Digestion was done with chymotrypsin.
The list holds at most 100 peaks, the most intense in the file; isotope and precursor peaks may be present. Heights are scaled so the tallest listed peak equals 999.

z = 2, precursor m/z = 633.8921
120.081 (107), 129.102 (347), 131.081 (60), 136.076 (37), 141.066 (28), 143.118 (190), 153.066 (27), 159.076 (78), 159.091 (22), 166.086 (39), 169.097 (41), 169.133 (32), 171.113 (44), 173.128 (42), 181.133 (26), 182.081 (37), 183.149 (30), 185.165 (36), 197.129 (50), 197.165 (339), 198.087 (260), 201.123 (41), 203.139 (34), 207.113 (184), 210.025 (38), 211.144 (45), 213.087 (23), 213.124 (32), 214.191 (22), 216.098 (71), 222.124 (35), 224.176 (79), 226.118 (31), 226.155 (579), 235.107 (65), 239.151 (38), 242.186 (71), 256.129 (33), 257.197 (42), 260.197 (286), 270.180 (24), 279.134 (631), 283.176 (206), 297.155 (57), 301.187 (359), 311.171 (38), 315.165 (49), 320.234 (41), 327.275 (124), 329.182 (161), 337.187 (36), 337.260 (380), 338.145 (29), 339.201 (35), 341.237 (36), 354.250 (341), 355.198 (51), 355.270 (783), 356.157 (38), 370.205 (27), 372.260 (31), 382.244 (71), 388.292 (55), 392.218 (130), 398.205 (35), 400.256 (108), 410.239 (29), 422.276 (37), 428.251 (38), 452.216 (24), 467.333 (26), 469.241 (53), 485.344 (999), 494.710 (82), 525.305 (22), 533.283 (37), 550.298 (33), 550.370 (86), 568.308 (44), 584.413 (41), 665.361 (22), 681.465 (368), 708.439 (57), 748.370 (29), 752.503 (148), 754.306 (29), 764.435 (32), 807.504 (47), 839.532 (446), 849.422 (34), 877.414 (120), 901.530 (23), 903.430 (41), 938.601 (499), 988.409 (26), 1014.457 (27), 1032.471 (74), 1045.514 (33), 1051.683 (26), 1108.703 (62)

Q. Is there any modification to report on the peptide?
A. No reportable modification.

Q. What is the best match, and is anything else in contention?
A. GTGIVSAPVPKKL (99%)

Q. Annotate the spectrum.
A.
a2 131.081
b2-H2O 141.066
b2 159.076
b3-H2O 198.087
b3 216.098
y2-H2O 242.186
internal SAP 256.129
y2 260.197
internal GIV 270.180
a4 301.187
b4-H2O 311.171
b4 329.182
y6²⁺ 341.237
internal PKK 354.250
internal VSAP 355.198
y3 388.292
a5 400.256
b5-H2O 410.239
internal PVPK 422.276
b5 428.251
y4-H2O 467.333
y4 485.344
internal PVPKK 550.370
b7-H2O 568.308
y5 584.413
b8-H2O 665.361
y6 681.465
y7 752.503
b9-H2O 764.435
y8 839.532
y9 938.601
y10 1051.683
y11 1108.703

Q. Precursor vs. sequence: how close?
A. The mass error is -0.8 ppm, as the calculated m/z is 633.8926.

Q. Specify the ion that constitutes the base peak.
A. Identity of m/z 485.344: y4 - the last 4 residues (PKKL), charge 1+.